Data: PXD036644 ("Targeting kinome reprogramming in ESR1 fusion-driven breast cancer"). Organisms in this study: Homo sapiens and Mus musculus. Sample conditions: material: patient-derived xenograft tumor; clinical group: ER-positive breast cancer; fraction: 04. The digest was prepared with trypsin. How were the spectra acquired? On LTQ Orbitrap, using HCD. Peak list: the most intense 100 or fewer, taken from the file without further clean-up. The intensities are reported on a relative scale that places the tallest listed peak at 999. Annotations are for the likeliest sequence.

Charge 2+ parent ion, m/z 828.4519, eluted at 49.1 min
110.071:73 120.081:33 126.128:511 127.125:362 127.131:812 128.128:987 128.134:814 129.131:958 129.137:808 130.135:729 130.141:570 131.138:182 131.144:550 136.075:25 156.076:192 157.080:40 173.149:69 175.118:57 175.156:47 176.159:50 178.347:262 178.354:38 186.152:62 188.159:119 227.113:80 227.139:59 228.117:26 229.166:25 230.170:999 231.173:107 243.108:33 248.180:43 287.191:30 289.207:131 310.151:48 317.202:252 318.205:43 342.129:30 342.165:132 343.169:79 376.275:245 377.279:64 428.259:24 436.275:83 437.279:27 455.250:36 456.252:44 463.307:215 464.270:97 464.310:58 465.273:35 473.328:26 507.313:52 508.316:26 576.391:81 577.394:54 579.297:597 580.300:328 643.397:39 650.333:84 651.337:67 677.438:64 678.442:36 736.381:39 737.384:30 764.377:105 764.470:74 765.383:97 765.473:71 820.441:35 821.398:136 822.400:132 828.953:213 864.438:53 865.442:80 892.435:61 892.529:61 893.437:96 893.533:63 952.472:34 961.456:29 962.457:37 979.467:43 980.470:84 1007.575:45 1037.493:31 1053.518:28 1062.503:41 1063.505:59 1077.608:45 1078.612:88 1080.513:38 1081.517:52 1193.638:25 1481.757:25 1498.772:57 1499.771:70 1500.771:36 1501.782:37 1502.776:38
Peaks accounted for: 376.275 y1 | 463.307 y2 | 576.391 y3 | 677.438 y4 | 764.470 y5 | 892.529 y7 | 1077.608 y9 | 317.202 b1 | 464.270 b2 | 579.297 b3 | 650.333 b4 | 764.377 b5 | 821.398 b6 | 892.435 b7 | 979.467 b8 | 1080.513 b9 | 961.456 b8-18 | 1062.503 b9-18 | 289.207 a1 | 436.275 a2 | 736.381 a5 | 864.438 a7 | 243.108 internal ANG | 120.081 imm F | 230.170 whole tag | 126.128 reporter | 127.125 reporter | 127.131 reporter | 128.128 reporter | 128.134 reporter | 129.131 reporter | 129.137 reporter | 130.135 reporter | 130.141 reporter | 131.138 reporter | 131.144 reporter | 231.173 whole tag+i | 318.205 b1+i | 377.279 y1+i | 437.279 a2+i | 464.310 y2+i | 465.273 b2+i | 577.394 y3+i | 580.300 b3+i | 651.337 b4+i | 678.442 y4+i | 737.384 a5+i | 765.383 b5+i | 765.473 y5+i | 822.400 b6+i | 893.533 y7+i
Candidate peptides:
1. (tmt)-SFDANGASTLSK(tmt): 0.99
Modified residues: a TMT 6/10/11-plex tag on the N-terminus and a TMT 6/10/11-plex tag on K12 | Chemical formula: C66[13C]8H120N16[15N]2O24 | Monoisotopic mass: 1654.8932 Da | Mass error: -2.4 ppm | Bonds covered: 11 of 11 | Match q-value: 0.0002